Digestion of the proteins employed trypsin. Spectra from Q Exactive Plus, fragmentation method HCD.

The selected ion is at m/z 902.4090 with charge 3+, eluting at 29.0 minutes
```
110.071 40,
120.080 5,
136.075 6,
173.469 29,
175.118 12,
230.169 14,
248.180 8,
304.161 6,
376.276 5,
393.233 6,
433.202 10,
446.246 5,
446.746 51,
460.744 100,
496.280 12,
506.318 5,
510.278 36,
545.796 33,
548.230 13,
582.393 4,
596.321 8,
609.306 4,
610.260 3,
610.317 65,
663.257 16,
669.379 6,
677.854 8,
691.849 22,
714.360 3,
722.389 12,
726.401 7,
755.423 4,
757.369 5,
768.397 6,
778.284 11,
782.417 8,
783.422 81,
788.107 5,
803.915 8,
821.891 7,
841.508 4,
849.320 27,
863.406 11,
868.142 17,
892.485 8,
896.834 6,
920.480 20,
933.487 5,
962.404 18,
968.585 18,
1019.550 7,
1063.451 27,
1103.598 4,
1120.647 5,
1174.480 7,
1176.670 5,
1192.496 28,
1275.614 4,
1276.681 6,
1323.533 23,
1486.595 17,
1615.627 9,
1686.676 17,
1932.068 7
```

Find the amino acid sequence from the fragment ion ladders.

For precursor m/z 902.4090 and charge 3+: neutral mass 2704.205 Da.

Here is the y series, read from the C-terminus and starting from water plus a proton (19.018):
y1 175.118: +156.100 = R
y2 304.161: +129.043 = E
y3 433.202: +129.041 = E
y4 548.230: +115.028 = D
y5 663.257: +115.027 = D
y6 778.284: +115.027 = D
y7 849.320: +71.036 = A
y8 962.404: +113.084 = L/I
y9 1063.451: +101.047 = T
y10 1192.496: +129.045 = E
y11 1323.533: +131.037 = M
y12 1486.595: +163.062 = Y
y13 1615.627: +129.032 = E
y14 1686.676: +71.049 = A
Final y -> MH+: 1018.54 = residues not identified by this step

The b series is read from the N-terminus and starts from a proton (1.007):
b1 393.233: +392.226 = Y with the terminal +229.16
b2 506.318: +113.085 = L/I
b3 669.379: +163.061 = Y
b4 726.401: +57.022 = G
b5 783.422: +57.021 = G
b6 920.480: +137.058 = H
b7 1019.550: +99.070 = V

The matching peptide is [TMT6plex]-YIYGGHVAEYMETLADDDEER; 2704.217 Da is its calculated mass. Caveat: nothing in these steps tells L from I.

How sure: almost certain, 99%
Marked peaks: y1 = 175.118, y2 = 304.161, y3 = 433.202, y4 = 548.230, y5 = 663.257, y6 = 778.284, y7 = 849.320, y8 = 962.404, y9 = 1063.451, y10 = 1192.496, y11 = 1323.533, y12 = 1486.595, y13 = 1615.627, y14 = 1686.676, b1 = 393.233, b2 = 506.318, b3 = 669.379, b4 = 726.401, b5 = 783.422, b6 = 920.480, b6^2+ = 460.744, b7 = 1019.550, b7^2+ = 510.278, b8^2+ = 545.796, b9^2+ = 610.317, b10^2+ = 691.849, b11^2+ = 757.369, b12^2+ = 821.891, y10-H2O = 1174.480, b13-H2O^2+ = 863.406, a5 = 755.423, a6 = 892.485, H immonium = 110.071, Y immonium = 136.075, cleaved tag = 230.169